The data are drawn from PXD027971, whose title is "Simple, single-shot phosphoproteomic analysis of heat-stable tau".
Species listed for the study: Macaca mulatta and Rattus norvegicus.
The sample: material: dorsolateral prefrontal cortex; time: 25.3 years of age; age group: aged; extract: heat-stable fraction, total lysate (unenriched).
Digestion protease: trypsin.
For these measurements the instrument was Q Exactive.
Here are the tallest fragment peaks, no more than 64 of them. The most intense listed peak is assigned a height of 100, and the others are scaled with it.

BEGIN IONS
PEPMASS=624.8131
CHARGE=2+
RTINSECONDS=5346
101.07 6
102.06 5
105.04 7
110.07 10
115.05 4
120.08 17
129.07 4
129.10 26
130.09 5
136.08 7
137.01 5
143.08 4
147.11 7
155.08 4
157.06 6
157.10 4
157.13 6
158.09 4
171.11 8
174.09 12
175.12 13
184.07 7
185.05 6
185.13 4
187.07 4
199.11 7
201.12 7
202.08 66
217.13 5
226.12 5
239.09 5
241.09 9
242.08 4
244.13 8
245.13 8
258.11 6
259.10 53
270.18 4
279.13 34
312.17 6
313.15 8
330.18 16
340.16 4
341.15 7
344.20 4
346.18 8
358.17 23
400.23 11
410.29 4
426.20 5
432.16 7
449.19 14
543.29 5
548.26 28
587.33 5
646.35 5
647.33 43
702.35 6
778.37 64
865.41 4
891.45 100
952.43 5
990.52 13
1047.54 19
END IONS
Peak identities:
* 175.12 = y1
* 449.19 = y3
* 548.26 = y4
* 647.33 = y5
* 778.37 = y6
* 891.45 = y7
* 990.52 = y8
* 1047.54 = y9
* 202.08 = b2
* 259.10 = b3
* 358.17 = b4
* 158.09 = y1-NH3
* 432.16 = y3-NH3
* 184.07 = b2-H2O
* 185.05 = b2-NH3
* 241.09 = b3-H2O
* 242.08 = b3-NH3
* 340.16 = b4-H2O
* 341.15 = b4-NH3
* 174.09 = a2
* 330.18 = a4
* 129.10 = internal GV-CO
* 157.10 = internal GV
* 217.13 = internal LM-CO
* 226.12 = internal SGV-H2O
* 244.13 = internal SGV
* 245.13 = internal LM
* 270.18 = internal GVL
* 344.20 = internal VLM
Match: NSGVLMVVNC[+57.0215]R
Estimated probability: 0.99
PTMs: carbamidomethylation on C10
Monoisotopic mass: 1247.6115 Da
From protein: COX assembly mitochondrial protein (CMC1, H9FQG0)
Species: Macaca mulatta
Precursor neutral mass: 1247.612 Da